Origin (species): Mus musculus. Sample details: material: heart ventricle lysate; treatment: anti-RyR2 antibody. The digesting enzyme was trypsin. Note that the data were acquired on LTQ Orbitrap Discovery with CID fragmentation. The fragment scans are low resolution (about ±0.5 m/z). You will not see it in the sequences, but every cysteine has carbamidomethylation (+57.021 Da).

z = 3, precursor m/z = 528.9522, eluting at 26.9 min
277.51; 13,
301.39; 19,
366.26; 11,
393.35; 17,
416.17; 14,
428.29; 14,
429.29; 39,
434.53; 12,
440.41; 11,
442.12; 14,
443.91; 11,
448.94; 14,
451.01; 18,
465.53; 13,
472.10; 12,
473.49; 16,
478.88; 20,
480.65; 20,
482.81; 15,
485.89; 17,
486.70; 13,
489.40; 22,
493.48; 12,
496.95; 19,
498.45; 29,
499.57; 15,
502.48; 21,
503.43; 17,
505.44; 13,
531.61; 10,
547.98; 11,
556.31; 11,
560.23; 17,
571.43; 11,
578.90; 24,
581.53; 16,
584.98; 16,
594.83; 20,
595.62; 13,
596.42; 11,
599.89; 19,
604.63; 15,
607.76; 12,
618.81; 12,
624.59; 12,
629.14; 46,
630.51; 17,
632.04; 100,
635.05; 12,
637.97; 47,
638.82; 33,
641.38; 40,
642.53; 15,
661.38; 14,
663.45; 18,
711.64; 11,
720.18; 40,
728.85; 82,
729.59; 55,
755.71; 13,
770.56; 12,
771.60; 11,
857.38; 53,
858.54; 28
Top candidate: KKAAMVVSEEDHLK - 0.95
Formula: C68H117N19O22S
Theoretical neutral mass: 1583.8341 Da
Error: +0.4 ppm
Explained intensity: 30%
Bond coverage: 8 of 13
Protein: Ryanodine receptor 2 (Ryr2, E9Q401)
Species: Mus musculus
Matched peaks:
429.29  y7^2
478.88  y8^2
594.83  b11^2
629.14  y11^2 or b6
641.38  y5
642.53  y5+i
663.45  b12^2
720.18  b13^2
728.85  y13^2
770.56  y6
857.38  y7
858.54  y7+i